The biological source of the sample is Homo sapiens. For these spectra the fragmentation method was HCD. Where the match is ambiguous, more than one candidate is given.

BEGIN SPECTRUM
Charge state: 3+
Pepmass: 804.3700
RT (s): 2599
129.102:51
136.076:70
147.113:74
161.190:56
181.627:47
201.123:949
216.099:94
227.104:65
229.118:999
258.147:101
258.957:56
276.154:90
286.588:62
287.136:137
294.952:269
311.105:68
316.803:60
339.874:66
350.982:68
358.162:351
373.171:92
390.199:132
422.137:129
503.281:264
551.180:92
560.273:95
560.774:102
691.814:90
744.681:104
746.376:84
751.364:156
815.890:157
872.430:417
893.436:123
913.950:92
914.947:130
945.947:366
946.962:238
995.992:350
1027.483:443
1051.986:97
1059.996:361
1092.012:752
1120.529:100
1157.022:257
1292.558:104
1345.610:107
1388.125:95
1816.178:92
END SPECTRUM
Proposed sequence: VEEYM(+15.99)IERPEPEFQDLNEK
Certainty: 0.90
Competing matches: none close
Mass error: -4.8 ppm
Share of listed intensity explained: 70%
Cleavages seen: 14 of 18
Protein match: Programmed cell death protein 10 (PDCD10, Q9BUL8)
Protein positions: 88-106
Taxon: Homo sapiens
Measured neutral mass: 2410.088 Da
Order not shown by the fragments: V1-E2, P9-E10, P11-E12, Q14-D15
Peak identities:
  147.113 y(1)
  276.154 y(2)
  390.199 y(3)
  503.281 y(4)
  746.376 y(6)
  893.436 y(7)
  560.273 y(9)++
  1345.610 y(11)
  751.364 y(12)++
  815.890 y(13)++
  872.430 y(14)++
  945.947 y(15)++
  1027.483 y(16)++
  1092.012 y(17)++
  229.118 b(2)
  358.162 b(3)
  129.102 y(1)-H2O
  258.147 y(2)-H2O
  373.171 y(3)-NH3
  913.950 y(15)-CH4SO++
  1059.996 y(17)-CH4SO++
  201.123 a(2)
  227.104 internal-PE
  311.105 internal-YM(+15.99)
  136.076 imm Y
  560.774 y(9)++ isotope